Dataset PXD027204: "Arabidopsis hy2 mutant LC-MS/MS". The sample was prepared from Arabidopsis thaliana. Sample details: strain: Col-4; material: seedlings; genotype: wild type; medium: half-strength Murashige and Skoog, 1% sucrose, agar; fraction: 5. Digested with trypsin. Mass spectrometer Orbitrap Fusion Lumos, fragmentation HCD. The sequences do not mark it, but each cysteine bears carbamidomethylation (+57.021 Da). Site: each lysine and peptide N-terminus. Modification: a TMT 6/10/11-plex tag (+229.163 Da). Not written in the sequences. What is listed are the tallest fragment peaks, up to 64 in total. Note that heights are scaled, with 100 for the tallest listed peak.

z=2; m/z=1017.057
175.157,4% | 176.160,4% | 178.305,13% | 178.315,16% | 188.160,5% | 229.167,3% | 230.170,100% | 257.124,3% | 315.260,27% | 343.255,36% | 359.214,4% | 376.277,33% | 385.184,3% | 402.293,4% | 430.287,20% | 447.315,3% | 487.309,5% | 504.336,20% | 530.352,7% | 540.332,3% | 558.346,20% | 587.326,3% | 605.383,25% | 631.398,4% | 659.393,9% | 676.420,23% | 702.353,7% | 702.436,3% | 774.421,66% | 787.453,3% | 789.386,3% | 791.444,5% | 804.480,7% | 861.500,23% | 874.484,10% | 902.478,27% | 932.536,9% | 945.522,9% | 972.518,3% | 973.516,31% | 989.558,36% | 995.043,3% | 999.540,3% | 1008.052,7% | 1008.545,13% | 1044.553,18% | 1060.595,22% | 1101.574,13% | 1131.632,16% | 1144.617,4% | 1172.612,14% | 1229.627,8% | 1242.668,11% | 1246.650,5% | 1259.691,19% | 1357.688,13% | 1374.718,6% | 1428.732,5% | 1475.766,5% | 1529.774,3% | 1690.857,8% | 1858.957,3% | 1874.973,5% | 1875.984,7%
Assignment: ISQTDQAAGAGQATQK
Assignment confidence: near certain
Modified residues: only the fixed ones | Monoisotopic mass: 2032.0955 Da | Explained intensity: 88% | Cleavages seen: 15 of 15 | Neutral mass: 2032.099 Da | Stretches of unproven order: none
Identified fragments:
376.277	y1
504.336	y2
605.383	y3
676.420	y4
804.480	y5
861.500	y6
932.536	y7
989.558	y8
1060.595	y9
1131.632	y10
1259.691	y11
1374.718	y12
1475.766	y13
1690.857	y15
343.255	b1
430.287	b2
558.346	b3
659.393	b4
774.421	b5
902.478	b6
973.516	b7
1044.553	b8
1101.574	b9
1172.612	b10
1229.627	b11
1357.688	b12
1428.732	b13
1529.774	b14
487.309	y2-NH3
787.453	y5-NH3
1242.668	y11-NH3
540.332	b3-H2O
315.260	a1
402.293	a2
530.352	a3
631.398	a4
874.484	a6
945.522	a7
1144.617	a10
1008.052	precursor-H2O²⁺
1008.545	precursor-NH3²⁺
257.124	int. AGQ
230.170	intact tag